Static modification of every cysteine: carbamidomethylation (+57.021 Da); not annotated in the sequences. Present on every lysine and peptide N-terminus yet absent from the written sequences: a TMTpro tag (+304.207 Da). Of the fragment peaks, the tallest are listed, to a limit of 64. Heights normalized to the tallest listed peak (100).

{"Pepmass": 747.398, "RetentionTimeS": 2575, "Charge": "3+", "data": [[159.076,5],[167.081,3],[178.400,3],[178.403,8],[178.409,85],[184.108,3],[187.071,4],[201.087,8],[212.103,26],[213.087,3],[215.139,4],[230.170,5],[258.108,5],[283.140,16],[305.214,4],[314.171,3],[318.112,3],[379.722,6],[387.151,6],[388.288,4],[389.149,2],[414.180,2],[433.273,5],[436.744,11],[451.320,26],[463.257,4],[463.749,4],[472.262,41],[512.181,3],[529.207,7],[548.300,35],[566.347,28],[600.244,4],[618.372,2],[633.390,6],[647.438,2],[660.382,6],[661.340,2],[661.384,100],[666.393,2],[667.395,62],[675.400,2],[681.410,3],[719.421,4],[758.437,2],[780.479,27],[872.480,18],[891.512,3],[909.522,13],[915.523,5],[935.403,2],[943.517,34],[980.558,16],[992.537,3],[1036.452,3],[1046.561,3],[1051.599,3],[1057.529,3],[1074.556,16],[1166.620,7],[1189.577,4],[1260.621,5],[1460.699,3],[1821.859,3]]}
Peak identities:
ion	m/z
int N[Deamidated]A-CO	159.08
int PN-CO	184.11
int N[Deamidated]A	187.07
int AE	201.09
int PN	212.10
int IT	215.14
int N[Deamidated]AA	258.11
int PNA	283.14
whole tag	305.21
int AEI	314.17
int AMN[Deamidated]	318.11
int N[Deamidated]AAE	387.15
int AMN[Deamidated]A	389.15
int PNAM	414.18
b1	433.27
y1	451.32
int PNAMN[Deamidated]	529.21
b2	548.30
y2	566.35
int PNAMN[Deamidated]A	600.24
a3	633.39
b3	661.38
y3	667.40
b4	758.44
y4	780.48
b5	872.48
y5-H2O	891.51
y5	909.52
a6	915.52
b6	943.52
y6	980.56
a7	1046.56
y7	1051.60
b7-NH3	1057.53
b7	1074.56
y8	1166.62
b8	1189.58
b9	1260.62
b11	1460.70
What it could be:
#1 QDLPNAMN[Deamidated]AAEITDK [high, 99%]
PTMs: deamidation on N8 | Elemental formula: C83[13C]14H160N20[15N]4O33S | Cleavages seen: 14 of 14 | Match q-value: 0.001 | Stretches of unproven order: none

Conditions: organism=Homo sapiens. The digest was prepared with trypsin. The fragmentation method was HCD, and the measurements were made on Orbitrap Fusion Lumos.